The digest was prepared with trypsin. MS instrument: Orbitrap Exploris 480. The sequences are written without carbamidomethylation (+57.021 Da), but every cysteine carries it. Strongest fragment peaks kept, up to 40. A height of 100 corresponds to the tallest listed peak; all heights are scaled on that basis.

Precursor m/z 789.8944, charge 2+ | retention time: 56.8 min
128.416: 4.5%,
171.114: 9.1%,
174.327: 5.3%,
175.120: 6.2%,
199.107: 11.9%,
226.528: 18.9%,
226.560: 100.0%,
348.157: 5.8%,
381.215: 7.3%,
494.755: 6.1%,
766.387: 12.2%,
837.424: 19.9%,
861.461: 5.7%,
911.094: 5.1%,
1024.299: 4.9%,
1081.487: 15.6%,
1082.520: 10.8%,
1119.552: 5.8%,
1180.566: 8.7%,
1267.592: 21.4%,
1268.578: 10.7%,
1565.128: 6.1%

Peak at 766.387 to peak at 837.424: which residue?
The peaks are 71.037 apart, matching alanine (A) with residue mass 71.037.

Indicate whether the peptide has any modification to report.
None to report.

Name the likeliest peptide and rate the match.
TPLSVEDAPAYPYR (confidence 99%)

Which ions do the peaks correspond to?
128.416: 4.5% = n/a,
171.114: 9.1% = a2+,
174.327: 5.3% = n/a,
175.120: 6.2% = y1+,
199.107: 11.9% = b2+,
226.528: 18.9% = n/a,
226.560: 100.0% = n/a,
348.157: 5.8% = n/a,
381.215: 7.3% = b4-H2O+,
494.755: 6.1% = n/a,
766.387: 12.2% = y6+,
837.424: 19.9% = y7+,
861.461: 5.7% = n/a,
911.094: 5.1% = n/a,
1024.299: 4.9% = n/a,
1081.487: 15.6% = y9+,
1082.520: 10.8% = n/a,
1119.552: 5.8% = n/a,
1180.566: 8.7% = y10+,
1267.592: 21.4% = y11+,
1268.578: 10.7% = n/a,
1565.128: 6.1% = n/a

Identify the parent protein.
Beta-hexosaminidase (FOMPIDRAFT_129075, S8EE03, Fomitopsis schrenkii), residues 173 to 186.

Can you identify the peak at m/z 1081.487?
At m/z 1081.487 the ion is y9+, which denotes the last 9 residues (EDAPAYPYR), charge 1+.

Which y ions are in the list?
y1, y6, y7, y9, y10 and y11.